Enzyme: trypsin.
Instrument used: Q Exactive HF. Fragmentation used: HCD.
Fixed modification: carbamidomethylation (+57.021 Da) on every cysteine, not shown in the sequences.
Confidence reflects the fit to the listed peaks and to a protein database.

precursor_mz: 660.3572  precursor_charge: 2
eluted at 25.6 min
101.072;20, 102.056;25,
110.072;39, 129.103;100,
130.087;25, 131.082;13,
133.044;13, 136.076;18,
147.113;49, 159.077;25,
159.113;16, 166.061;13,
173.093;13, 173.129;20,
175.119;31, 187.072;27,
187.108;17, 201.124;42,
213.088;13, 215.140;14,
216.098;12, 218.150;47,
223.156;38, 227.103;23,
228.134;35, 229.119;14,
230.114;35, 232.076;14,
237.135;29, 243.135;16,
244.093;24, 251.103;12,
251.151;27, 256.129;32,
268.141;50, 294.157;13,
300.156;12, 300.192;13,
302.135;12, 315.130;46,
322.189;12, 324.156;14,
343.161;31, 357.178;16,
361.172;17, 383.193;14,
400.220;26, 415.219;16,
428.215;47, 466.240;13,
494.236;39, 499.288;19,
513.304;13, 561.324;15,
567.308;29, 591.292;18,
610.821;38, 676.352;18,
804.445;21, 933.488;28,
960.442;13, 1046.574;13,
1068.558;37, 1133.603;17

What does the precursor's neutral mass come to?
(m/z − 1.00728) × 2 = 1318.700 Da.

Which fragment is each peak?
[(147.113, "y1 +K"), (218.150, "y2 +A"), (561.324, "y5 +LTE"), (676.352, "y6 +D"), (804.445, "y7 +K"), (933.488, "y8 +E"), (1046.574, "y9 +L"), (1133.603, "y10 +S"), (567.308, "y10^2"), (610.821, "y11^2 +S"), (187.108, "b2 +VS"), (129.103, "y1-18"), (130.087, "y1-17"), (201.124, "y2-17"), (256.129, "b3-18"), (159.113, "a2"), (302.135, "internal-TEA"), (415.219, "internal-LTEA"), (102.056, "immonium E")]

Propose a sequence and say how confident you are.
VSSLEKDLTEAK, probability 99%

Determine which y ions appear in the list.
y1, y2, y5, y6, y7, y8, y9, y10 and y11.

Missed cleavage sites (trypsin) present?
Cleavage did not occur after K6; the total is 1.

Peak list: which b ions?
b2.

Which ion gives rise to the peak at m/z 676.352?
Ion y6 is the peak at m/z 676.352: the last 6 residues (DLTEAK), charge 1+.